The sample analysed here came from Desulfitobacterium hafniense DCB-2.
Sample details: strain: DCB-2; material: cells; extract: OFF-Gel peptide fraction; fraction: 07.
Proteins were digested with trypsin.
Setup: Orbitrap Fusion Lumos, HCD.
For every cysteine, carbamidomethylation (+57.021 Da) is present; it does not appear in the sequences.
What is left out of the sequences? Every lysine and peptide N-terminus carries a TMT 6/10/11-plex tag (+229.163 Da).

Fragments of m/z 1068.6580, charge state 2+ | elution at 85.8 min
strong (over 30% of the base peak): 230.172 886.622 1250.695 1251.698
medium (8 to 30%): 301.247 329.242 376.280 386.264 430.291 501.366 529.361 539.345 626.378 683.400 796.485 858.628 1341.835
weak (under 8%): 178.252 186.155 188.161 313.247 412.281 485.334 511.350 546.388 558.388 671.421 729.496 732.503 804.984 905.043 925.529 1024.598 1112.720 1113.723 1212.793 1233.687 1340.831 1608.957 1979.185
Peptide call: VTVKPEVELGSYK (secure, 99%)
Chemical formula: C90[13C]12H169N18[15N]3O27; Error: +9.5 ppm; Cleavages seen: 11 of 12; Protein match: Trigger factor 1 (tig1, Q24SJ8); Organism: Desulfitobacterium hafniense; Order taken from the database: P5-E6
Peaks accounted for:
230.172,tag ion
301.247,a1
329.242,b1
376.280,y1
412.281,b2-H2O
430.291,b2
501.366,a3
511.350,b3-H2O
529.361,b3
539.345,y2
558.388,TVK internal
626.378,y3
683.400,y4
796.485,y5
858.628,a4
886.622,b4
925.529,y6
1024.598,y7
1112.720,b6
1113.723,b6 13C
1250.695,y9
1251.698,y9 13C
1340.831,b8
1341.835,b8 13C